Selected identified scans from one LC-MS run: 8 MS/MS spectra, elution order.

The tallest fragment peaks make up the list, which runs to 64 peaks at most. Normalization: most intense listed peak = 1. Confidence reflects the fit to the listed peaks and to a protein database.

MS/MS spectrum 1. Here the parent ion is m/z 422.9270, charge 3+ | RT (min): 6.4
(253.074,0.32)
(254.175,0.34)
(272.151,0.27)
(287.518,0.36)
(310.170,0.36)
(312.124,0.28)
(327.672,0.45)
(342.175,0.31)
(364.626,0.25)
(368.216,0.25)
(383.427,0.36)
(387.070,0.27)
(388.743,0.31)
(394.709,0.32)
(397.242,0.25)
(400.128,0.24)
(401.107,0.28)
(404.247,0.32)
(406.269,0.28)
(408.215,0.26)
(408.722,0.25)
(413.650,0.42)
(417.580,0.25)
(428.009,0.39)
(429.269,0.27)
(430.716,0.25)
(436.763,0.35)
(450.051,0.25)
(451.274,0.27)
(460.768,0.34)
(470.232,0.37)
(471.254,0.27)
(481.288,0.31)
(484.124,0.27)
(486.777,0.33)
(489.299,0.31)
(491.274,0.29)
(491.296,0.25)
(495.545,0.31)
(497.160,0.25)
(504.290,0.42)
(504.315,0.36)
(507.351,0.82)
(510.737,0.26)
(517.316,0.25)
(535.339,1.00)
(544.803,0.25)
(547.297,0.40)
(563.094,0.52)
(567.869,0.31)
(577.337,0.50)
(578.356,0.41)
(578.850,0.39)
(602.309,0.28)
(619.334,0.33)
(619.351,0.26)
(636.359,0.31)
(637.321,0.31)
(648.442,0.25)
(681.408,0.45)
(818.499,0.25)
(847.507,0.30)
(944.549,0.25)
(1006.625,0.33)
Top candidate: RKHLLQSGSKL, probability 99%
Modified residues: none | Precursor error: +1.9 ppm | Explained intensity: 17%
Peak assignments: 404.247 = y4 | 491.274 = y5 | 619.334 = y6 | 310.170 = y6++ | 535.339 = b4 | 388.743 = b6++ | 460.768 = b8++ | 504.290 = b9++ | 602.309 = y6-NH3

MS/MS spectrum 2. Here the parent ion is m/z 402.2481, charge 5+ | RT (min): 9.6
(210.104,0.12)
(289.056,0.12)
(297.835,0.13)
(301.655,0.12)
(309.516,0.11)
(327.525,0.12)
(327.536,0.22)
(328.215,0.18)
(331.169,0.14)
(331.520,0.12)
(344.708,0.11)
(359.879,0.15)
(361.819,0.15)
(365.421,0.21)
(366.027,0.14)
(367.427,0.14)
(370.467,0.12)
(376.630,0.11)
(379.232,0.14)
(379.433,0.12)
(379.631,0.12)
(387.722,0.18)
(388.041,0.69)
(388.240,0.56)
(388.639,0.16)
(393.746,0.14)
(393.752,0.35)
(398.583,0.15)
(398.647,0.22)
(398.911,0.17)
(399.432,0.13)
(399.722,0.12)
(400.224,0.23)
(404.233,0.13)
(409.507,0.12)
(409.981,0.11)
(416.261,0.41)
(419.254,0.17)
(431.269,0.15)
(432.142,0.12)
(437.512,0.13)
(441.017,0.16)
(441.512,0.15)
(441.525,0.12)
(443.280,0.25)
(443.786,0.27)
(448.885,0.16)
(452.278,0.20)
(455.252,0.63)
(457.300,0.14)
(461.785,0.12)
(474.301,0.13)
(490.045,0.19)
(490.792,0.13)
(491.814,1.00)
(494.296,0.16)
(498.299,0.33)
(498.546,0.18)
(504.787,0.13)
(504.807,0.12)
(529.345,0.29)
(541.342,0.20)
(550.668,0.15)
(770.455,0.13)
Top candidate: ERARERKVPVTRIGRLA, probability 90%
Modified residues: none | Precursor error: +3.4 ppm | Explained intensity: 31% | Organism: Mus musculus
Peak assignments: 416.261 = y4 | 529.345 = y5 | 393.752 = y7++ | 443.280 = y8++ | 491.814 = y9++ | 328.215 = y9+++ | 541.342 = y10++ | 399.722 = b6++ | 309.516 = b7+++ | 455.252 = b7-NH3++ | 504.787 = b8-NH3++ | 398.647 = p-H2O^5

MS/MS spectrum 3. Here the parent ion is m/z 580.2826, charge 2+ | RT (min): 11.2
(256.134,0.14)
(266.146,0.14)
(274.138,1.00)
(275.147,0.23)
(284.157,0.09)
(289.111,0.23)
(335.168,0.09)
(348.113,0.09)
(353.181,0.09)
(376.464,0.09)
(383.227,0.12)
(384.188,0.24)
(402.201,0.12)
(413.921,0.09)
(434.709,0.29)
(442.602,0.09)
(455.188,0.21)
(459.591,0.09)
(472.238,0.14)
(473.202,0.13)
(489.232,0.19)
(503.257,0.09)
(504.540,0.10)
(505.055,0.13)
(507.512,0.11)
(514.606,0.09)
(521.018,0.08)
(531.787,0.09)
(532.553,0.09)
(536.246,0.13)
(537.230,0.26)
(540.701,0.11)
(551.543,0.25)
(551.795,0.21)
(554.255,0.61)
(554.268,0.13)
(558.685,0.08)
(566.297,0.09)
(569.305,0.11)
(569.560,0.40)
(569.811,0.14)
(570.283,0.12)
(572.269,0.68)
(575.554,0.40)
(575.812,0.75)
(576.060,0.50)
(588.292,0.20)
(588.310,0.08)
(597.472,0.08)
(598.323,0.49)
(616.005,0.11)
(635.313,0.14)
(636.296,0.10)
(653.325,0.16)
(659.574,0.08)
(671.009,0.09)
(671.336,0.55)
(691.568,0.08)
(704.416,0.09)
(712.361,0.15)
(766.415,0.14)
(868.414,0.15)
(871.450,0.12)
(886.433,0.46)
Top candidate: SSNPSVVSQPAS, probability 99%
Modified residues: none | Precursor error: -0.9 ppm | Explained intensity: 45% | Organism: Mus musculus
Peak assignments: 274.138 = y3 | 402.201 = y4 | 489.232 = y5 | 588.292 = y6 | 871.450 = y9 | 289.111 = b3 | 473.202 = b5 | 572.269 = b6 | 671.336 = b7 | 886.433 = b9 | 384.188 = y4-H2O | 570.283 = y6-H2O | 455.188 = b5-H2O | 554.255 = b6-H2O | 653.325 = b7-H2O | 868.414 = b9-H2O | 383.227 = internal PSVV | 598.323 = internal PSVVSQ

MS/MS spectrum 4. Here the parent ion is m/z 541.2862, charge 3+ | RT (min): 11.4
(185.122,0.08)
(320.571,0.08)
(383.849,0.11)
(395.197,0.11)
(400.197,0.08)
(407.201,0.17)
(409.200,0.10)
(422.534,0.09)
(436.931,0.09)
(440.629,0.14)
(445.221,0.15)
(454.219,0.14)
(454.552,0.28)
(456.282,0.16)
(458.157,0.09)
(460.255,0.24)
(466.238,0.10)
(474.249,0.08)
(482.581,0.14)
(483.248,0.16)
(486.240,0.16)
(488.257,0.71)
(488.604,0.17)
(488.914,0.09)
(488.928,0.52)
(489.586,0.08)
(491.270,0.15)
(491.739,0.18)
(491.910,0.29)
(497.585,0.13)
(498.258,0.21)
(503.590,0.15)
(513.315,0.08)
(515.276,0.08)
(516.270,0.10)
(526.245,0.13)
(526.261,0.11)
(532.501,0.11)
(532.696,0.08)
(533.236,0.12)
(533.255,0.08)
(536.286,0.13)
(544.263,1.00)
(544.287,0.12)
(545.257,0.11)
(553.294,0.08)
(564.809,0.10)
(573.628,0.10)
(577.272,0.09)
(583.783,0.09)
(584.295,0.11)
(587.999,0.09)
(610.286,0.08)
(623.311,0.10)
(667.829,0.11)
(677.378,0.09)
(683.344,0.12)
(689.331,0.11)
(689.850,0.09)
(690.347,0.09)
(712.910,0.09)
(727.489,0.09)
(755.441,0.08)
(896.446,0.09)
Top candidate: YSRHPPENGKPNIL, probability 90%
Modified residues: none | Precursor error: -0.3 ppm | Explained intensity: 23% | Organism: Mus musculus
Peak assignments: 456.282 = y4 | 755.441 = y7 | 491.270 = y9++ | 407.201 = b3 | 544.263 = b4 | 583.783 = b10++ | 689.331 = b12++ | 677.378 = y12-H2O++ | 526.245 = b4-H2O | 623.311 = b5-H2O | 526.261 = internal PENGK

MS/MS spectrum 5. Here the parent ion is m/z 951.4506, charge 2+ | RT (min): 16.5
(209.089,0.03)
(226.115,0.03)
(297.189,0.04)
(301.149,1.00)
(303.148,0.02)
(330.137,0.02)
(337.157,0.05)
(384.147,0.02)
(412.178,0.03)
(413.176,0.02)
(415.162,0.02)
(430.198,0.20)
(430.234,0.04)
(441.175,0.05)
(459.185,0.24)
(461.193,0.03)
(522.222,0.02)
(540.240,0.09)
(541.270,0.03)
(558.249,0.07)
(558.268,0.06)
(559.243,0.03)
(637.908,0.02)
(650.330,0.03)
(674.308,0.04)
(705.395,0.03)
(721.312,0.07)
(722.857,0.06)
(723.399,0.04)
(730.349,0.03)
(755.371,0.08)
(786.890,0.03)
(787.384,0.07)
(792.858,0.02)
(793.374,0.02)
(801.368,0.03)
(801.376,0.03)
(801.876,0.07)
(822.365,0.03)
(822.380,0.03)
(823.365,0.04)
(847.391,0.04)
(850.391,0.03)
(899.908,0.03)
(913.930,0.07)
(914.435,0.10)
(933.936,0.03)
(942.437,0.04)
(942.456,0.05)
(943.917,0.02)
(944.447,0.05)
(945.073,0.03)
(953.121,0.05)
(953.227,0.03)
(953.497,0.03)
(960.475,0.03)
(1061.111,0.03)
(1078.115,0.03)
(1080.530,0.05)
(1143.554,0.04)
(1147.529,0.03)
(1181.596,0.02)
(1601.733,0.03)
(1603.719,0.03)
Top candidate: GGGSAEPAKPDITYQEPQG, probability 99%
Modified residues: none | Precursor error: +3.3 ppm | Explained intensity: 61%
Peak assignments: 301.149 = y3 | 430.198 = y4 | 558.249 = y5 | 721.312 = y6 | 822.365 = y7 | 1147.529 = y10 | 786.890 = y14++ | 330.137 = b5 | 459.185 = b6 | 755.371 = b9 | 1080.530 = b12 | 1181.596 = b13 | 1601.733 = b16 | 801.376 = b16++ | 913.930 = b18++ | 412.178 = y4-H2O | 540.240 = y5-H2O | 914.435 = y18-NH3++ | 441.175 = b6-H2O | 792.858 = b16-NH3++ | 942.437 = p-H2O++ | 522.222 = internal TYQE

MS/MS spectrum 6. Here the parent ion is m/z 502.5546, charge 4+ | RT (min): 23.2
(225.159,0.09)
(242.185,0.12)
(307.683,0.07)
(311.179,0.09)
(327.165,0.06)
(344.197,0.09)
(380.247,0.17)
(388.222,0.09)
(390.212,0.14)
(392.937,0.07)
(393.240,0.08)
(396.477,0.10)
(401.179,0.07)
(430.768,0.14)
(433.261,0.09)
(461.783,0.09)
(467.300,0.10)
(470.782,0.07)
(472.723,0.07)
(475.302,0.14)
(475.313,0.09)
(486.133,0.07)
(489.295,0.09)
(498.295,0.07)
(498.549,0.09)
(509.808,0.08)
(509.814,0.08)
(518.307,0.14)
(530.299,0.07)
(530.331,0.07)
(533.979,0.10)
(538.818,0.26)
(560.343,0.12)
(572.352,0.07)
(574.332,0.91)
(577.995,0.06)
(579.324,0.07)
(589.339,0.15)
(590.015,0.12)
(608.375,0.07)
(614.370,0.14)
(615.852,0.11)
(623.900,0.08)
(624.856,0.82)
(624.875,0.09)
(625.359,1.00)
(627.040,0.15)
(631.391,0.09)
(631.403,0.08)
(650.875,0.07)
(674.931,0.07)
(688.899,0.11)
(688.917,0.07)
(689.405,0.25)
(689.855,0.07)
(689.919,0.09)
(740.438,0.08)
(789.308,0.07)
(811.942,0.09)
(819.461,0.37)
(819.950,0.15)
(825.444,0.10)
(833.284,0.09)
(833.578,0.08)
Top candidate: KLKNFKTAATFARRLLE, probability 99%
Modified residues: none | Precursor error: +5.2 ppm | Explained intensity: 61% | Organism: Mus musculus
Peak assignments: 530.331 = y4 | 538.818 = y9++ | 574.332 = y10++ | 624.856 = y11++ | 688.899 = y12++ | 819.461 = y14++ | 589.339 = y15+++ | 627.040 = y16+++ | 242.185 = b2 | 631.391 = b5 | 380.247 = b6++ | 430.768 = b7++ | 740.438 = y6-NH3 | 530.299 = y9-NH3++ | 615.852 = y11-H2O++ | 225.159 = b2-NH3 | 467.300 = b4-NH3 | 614.370 = b5-NH3 | 307.683 = b5-NH3++ | 498.295 = p-NH3++++ | 390.212 = internal KNF | 518.307 = internal KNFK | 498.549 = p-NH3++++ isotope | 625.359 = y11++ isotope

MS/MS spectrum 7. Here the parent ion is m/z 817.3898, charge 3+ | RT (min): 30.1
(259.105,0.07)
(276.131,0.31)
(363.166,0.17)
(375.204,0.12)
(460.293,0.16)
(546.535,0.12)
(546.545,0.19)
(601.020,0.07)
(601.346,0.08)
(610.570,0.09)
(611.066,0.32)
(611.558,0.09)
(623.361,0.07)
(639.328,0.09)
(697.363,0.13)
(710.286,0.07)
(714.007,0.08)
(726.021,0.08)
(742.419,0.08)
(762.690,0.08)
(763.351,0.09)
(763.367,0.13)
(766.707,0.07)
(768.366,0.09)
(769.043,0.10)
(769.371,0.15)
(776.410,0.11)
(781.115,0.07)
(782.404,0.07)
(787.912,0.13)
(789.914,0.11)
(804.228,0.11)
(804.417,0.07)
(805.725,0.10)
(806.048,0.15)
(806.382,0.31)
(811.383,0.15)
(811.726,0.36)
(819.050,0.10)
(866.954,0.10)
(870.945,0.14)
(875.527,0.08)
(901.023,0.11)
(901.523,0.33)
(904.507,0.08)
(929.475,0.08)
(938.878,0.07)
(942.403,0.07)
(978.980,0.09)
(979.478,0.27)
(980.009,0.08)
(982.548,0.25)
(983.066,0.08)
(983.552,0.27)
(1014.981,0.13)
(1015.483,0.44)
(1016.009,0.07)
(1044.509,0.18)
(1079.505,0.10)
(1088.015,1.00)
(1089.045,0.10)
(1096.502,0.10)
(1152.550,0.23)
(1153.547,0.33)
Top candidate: FQSMTDYGKDLMEKAKTSEIQ, probability 90%
Modified residues: none | Precursor error: -1.2 ppm | Explained intensity: 32% | Organism: Mus musculus
Peak assignments: 776.410 = y7 | 904.507 = y8 | 870.945 = y15++ | 978.980 = y17++ | 1044.509 = y18++ | 1088.015 = y19++ | 768.366 = y20+++ | 276.131 = b2 | 363.166 = b3 | 710.286 = b6 | 1152.550 = b20++ | 1079.505 = y19-NH3++ | 259.105 = b2-NH3 | 811.383 = p-H2O+++ | 811.726 = p-NH3+++

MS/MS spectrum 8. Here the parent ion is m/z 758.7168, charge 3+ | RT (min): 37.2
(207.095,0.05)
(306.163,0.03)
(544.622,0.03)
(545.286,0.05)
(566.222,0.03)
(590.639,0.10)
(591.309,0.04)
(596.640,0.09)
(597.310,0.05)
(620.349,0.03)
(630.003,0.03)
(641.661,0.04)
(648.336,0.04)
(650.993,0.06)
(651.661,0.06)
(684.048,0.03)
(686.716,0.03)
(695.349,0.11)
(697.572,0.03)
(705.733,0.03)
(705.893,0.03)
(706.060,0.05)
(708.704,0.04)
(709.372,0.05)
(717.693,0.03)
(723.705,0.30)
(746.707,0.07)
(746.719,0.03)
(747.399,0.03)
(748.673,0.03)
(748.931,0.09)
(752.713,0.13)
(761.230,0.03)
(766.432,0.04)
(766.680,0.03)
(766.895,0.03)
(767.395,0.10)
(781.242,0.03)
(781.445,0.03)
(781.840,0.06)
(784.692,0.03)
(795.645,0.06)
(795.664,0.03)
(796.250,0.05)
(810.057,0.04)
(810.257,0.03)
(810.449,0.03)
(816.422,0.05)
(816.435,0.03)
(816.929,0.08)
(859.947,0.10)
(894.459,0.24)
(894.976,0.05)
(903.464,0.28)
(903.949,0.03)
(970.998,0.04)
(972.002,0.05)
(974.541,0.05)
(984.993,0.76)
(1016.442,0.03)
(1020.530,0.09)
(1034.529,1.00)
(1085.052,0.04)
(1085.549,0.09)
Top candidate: IYFRDPDRNLLEVSSYVTS, probability 90%
Modified residues: none | Precursor error: -1.9 ppm | Explained intensity: 53% | Organism: Mus musculus
Peak assignments: 207.095 = y2 | 306.163 = y3 | 695.349 = b5 | 766.895 = b12++ | 816.435 = b13++ | 859.947 = b14++ | 903.464 = b15++ | 984.993 = b16++ | 1034.529 = b17++ | 1085.052 = b18++ | 894.459 = b15-H2O++ | 752.713 = p-H2O+++ | 1085.549 = b18++ isotope

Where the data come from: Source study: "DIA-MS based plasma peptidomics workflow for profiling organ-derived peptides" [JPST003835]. Material from Mus musculus was analysed. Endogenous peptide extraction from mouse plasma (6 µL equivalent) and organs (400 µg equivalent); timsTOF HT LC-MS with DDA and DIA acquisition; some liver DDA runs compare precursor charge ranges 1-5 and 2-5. Sample details: material: kidney; extract: endogenous peptide extract. Protease: none. The measurements were made on timsTOF HT.